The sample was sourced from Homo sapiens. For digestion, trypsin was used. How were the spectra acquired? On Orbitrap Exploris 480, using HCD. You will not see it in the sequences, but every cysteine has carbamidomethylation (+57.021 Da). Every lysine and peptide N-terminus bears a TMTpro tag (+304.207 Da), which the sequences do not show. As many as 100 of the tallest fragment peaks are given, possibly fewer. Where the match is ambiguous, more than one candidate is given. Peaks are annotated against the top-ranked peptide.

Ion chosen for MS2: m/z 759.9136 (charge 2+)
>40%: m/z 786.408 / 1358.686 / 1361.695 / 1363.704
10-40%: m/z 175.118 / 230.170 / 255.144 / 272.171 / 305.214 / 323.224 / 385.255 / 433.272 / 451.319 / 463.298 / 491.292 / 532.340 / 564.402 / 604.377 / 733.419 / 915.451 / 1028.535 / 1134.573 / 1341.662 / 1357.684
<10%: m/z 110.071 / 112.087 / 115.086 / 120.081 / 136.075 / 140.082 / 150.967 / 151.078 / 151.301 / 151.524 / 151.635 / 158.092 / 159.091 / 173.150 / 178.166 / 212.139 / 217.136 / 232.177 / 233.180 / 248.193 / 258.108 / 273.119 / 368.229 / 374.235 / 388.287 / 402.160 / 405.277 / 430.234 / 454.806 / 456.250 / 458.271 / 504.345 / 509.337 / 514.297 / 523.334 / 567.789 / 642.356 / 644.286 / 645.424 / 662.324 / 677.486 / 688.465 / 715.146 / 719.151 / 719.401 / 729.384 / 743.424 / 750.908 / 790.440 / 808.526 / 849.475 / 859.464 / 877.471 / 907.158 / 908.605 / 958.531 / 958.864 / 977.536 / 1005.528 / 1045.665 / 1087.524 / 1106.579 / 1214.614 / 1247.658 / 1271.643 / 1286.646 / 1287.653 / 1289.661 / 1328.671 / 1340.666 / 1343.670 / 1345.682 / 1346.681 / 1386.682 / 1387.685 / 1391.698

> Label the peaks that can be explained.
y1 (175.118), y2 (272.171), y3 (385.255), y4 (514.297), y5 (642.356), y6 (729.384), y7 (786.408), y8 (915.451), y9 (1028.535), b1 (491.292), b2 (604.377), b3 (733.419), b4 (790.440), b5 (877.471), b6 (1005.528), b7 (1134.573), b8 (1247.658), y1-NH3 (158.092), y2-NH3 (255.144), y3-NH3 (368.229), b5-H2O (859.464), a1 (463.298), a5 (849.475), a6 (977.536), a7 (1106.579), precursor-H2O^2 (750.908), internal GSQ (273.119), internal Q(deam)GSQ (402.160), R-NH3 immonium (112.087), W immonium (159.091), whole tag (305.214)

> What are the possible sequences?
WLQ(deam)GSQELPR, very high

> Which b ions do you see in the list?
b1, b2, b3, b4, b5, b6, b7 and b8.

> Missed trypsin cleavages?
Count: 0.

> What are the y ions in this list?
y1, y2, y3, y4, y5, y6, y7, y8 and y9.

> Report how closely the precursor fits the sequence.
Theoretical m/z = 759.9154, thus error = -2.4 ppm.